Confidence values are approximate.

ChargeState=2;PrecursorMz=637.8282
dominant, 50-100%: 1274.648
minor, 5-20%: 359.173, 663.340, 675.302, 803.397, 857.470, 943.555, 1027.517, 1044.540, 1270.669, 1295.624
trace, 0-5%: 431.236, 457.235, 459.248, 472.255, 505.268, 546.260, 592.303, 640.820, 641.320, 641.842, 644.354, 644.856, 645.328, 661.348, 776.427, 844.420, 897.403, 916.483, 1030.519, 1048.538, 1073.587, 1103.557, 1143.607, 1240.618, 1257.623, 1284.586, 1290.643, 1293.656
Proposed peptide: MVQLKEDQQR
Est. probability: 0.99
Modified residues: none; Chemical formula: C52H91N17O18S; Calculated mass: 1273.6449 Da; Mass error: -2.4 ppm; Intensity explained: 64%; Cleavages seen: 7 of 9; Protein: Microtubule cross-linking factor 2 (Mtcl2, E1U8D0); Residues: 855-864
Explained peaks:
- y3, 431.236
- y4, 546.260
- y5, 675.302
- y6, 803.397
- y7, 916.483
- y8, 1044.540
- y9, 1143.607
- b3, 359.173
- b4, 472.255
- b7, 844.420
- y8-NH3, 1027.517
- p, 1274.648

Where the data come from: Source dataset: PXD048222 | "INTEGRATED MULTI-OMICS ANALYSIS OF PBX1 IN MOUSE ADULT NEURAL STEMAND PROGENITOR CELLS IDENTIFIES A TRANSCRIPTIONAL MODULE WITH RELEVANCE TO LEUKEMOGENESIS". This sample is of Mus musculus origin. Protease for the digest: trypsin. Spectra from timsTOF Pro 2. Fragments with a clear isotope pattern were recalculated as singly charged ions.